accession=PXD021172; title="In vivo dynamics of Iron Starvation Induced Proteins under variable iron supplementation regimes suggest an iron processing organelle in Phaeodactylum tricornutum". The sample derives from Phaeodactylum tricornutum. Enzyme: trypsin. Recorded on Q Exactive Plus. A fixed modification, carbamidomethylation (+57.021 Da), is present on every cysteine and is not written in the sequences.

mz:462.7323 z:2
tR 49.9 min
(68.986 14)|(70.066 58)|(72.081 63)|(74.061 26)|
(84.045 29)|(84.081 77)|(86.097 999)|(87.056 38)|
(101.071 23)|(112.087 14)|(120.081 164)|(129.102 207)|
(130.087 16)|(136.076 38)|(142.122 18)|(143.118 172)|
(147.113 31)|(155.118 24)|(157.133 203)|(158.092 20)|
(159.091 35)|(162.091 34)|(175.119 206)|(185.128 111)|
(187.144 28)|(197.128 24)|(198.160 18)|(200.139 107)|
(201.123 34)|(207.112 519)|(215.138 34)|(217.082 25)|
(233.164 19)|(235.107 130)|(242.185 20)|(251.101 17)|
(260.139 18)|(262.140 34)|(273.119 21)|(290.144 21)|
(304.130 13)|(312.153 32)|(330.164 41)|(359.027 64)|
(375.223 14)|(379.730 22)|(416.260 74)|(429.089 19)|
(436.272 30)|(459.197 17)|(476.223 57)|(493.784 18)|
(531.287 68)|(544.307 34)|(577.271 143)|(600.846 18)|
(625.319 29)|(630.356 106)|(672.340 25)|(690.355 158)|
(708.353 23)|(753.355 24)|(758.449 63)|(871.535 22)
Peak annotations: {"74.06": "Imm-T", "86.10": "Imm-L/I", "112.09": "Imm-R-NH3", "120.08": "Imm-F", "158.09": "y1-NH3+", "159.09": "Imm-W", "175.12": "y1+", "187.14": "int. LT-CO", "197.13": "int. LT-H2O", "207.11": "a2+", "215.14": "int. LT", "235.11": "b2+", "273.12": "y2-NH3+", "290.14": "y2+", "459.20": "y3-NH3+", "476.22": "y3+", "577.27": "y4+", "672.34": "y5-H2O+", "690.36": "y5+"}
Best match: SFLTWDR
Chance of being right: 99%
Chemical formula: C43H61N11O12; Monoisotopic mass: 923.4501 Da; Mass error: -0.1 ppm; Share of listed intensity explained: 55%; Backbone bonds with an ion: 5 of 6; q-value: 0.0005; Measured neutral mass: 923.450 Da; Order not shown by the fragments: S1-F2
Probably mixed in: LALTDLKVDIQR [z=3] - b2+ 185.13, y3+ 416.26, y4+ 531.29, y5+ 630.36, y6+ 758.45, y7+ 871.54